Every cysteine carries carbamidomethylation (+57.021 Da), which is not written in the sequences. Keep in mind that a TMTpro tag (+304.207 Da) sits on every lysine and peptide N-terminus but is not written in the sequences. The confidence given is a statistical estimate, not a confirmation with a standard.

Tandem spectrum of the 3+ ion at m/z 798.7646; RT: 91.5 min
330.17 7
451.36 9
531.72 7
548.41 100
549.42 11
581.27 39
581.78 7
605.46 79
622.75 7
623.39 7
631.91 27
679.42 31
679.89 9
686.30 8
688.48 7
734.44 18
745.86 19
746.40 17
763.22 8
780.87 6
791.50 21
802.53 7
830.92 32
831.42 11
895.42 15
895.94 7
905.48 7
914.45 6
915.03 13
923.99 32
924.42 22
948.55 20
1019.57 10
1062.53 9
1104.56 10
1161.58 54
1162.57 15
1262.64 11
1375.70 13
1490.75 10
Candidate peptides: {"NEDWVNVTLDLGEGPK": 0.99}
Error: -0.2 ppm
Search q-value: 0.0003
Protein match: Leucine--tRNA ligase (leuS, A0A291Q861)
Neutral mass: 2393.272 Da
Residues whose order the peaks leave open: N1-V5
Fragment matches: 548.41 is y(2); 605.46 is y(3); 1161.58 is b(7); 581.27 is b(7)^2+; 830.92 is b(12)^2+; 923.99 is y(14)^2+ or b(14)^2+; 679.42 is b(9)-H2O^2+; 631.91 is b(8)^2+; 791.50 is y(5); 948.55 is b(5); 745.86 is b(10)^2+; 734.44 is y(4); 1162.57 is b(7) 13C; 895.42 is b(13)^2+; 1375.70 is b(9); 915.03 is b(14)-H2O^2+ or y(14)-H2O^2+; 549.42 is y(2) 13C; 1262.64 is b(8); 1019.57 is y(7); 1490.75 is b(10); 1062.53 is b(6); 451.36 is y(1); 802.53 is b(11)^2+; 531.72 is b(6)^2+; 622.75 is b(8)-H2O^2+; 688.48 is b(9)^2+

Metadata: Sample organism: Streptomyces formicae. Proteolysis: trypsin. MS2 spectra: CID, acquired on Orbitrap Eclipse. Fragment masses are of low resolution, good to about 0.5 m/z.